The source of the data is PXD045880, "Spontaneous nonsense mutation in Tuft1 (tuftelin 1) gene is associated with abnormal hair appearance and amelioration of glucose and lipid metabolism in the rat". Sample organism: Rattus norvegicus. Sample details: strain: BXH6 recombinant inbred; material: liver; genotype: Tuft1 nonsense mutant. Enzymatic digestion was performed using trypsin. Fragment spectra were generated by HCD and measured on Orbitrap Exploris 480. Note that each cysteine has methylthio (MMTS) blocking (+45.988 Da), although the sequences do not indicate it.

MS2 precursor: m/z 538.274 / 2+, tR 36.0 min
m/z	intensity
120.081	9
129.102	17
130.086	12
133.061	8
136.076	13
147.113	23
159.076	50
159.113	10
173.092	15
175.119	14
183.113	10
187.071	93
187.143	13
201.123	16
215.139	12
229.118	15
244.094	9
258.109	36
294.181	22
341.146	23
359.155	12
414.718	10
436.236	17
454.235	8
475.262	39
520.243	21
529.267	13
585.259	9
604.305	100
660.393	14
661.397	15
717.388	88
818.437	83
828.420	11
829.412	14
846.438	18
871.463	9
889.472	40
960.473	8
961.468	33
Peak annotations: y1 = 175.119, y4 = 475.262, y5 = 604.305, y6 = 717.388, y7 = 818.437, y8 = 889.472, b2 = 187.071, b3 = 258.109, b4 = 359.155, y8-H2O = 871.463, y8-H2O 2+ = 436.236, b4-H2O = 341.146, a2 = 159.076, p-H2O 2+ = 529.267, internal AT = 173.092, internal TL-CO = 187.143, internal TL = 215.139
Plausible peptides:
#1 DAATLESNVR, probability 0.99
Modified residues: none | Elemental formula: C43H74N14O18 | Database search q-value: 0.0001 | Source protein: FAD-dependent oxidoreductase domain-containing protein 1 (Foxred1, A6JYJ8) | Protein positions: 168-177